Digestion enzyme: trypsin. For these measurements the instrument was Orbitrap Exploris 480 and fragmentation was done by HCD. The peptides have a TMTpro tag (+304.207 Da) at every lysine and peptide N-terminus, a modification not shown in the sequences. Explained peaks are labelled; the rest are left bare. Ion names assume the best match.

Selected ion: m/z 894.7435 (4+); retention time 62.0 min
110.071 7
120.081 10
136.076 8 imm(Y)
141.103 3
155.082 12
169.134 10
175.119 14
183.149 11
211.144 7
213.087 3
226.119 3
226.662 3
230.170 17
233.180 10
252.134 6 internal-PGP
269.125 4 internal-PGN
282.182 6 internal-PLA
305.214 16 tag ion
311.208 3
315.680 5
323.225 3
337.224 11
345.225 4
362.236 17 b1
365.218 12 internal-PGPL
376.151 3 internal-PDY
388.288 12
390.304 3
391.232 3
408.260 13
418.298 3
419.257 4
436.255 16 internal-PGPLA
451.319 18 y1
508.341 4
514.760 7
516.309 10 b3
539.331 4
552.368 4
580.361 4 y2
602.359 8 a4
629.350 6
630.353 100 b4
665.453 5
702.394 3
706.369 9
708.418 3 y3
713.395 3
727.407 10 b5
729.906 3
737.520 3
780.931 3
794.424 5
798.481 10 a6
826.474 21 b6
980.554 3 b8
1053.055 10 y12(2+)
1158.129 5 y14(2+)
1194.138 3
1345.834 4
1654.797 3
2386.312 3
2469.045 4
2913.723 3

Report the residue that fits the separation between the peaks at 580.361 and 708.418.
The two peaks differ by 128.057; this matches glutamine (Q), residue mass 128.059.

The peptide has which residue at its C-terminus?
Lysine (K).

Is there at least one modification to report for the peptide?
Modifications to report: none.

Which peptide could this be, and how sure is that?
GPGNPVPGPLAPLPDYMSEEKLQEK
Confidence in the match: 0.99

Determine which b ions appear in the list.
b1, b3, b4, b5, b6 and b8.

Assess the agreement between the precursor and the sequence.
The error is -2.2 ppm relative to the theoretical m/z of 894.7454.